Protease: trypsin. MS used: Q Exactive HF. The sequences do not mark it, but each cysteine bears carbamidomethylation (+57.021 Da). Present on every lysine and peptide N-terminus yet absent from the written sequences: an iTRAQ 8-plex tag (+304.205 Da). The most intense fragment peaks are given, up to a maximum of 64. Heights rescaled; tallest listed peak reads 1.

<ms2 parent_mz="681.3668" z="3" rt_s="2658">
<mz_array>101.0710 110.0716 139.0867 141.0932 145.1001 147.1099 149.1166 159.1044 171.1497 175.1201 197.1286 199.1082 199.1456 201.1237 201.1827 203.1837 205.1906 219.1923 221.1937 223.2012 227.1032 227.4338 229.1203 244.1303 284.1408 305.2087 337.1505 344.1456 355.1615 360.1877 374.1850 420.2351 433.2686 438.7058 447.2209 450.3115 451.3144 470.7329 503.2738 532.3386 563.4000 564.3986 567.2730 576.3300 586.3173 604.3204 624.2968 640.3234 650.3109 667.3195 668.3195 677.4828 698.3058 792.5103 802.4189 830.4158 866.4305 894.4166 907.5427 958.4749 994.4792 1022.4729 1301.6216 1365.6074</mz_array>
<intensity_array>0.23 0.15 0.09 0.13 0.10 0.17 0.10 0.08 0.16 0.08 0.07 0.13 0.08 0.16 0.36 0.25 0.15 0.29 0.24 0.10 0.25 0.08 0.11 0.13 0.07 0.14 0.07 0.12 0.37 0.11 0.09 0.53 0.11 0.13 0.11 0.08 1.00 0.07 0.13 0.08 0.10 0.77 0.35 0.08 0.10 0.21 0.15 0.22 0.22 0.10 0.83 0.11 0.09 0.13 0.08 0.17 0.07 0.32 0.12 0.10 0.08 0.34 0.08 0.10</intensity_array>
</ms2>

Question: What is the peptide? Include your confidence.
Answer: {"DM(ox)TPEQLDDILK": "99%"}

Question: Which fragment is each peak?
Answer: 451.3144 [y1+]; 564.3986 [y2+]; 677.4828 [y3+]; 792.5103 [y4+]; 907.5427 [y5+]; 420.2351 [b1+]; 567.2730 [b2+]; 668.3195 [b3+]; 894.4166 [b5+]; 1022.4729 [b6+]; 1365.6074 [b9+]; 503.2738 [b2-CH4SO+]; 604.3204 [b3-CH4SO+]; 650.3109 [b3-H2O+]; 830.4158 [b5-CH4SO+]; 958.4749 [b6-CH4SO+]; 640.3234 [a3+]; 994.4792 [a6+]; 199.1082 [int(TP)]; 227.1032 [int(PE)]; 337.1505 [int(PEQ-H2O)]; 344.1456 [int(LDD)]; 355.1615 [int(PEQ)]; 101.0710 [Imm-Q]; 305.2087 [whole tag]

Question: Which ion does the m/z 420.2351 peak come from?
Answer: The signal at m/z 420.2351 is annotated b1+: the first residue (D), charge 1+.

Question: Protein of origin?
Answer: Sodium/potassium-transporting ATPase subunit alpha-1 (A0A8C2RUY5), residues 670 to 681 (shared; other genes: 6).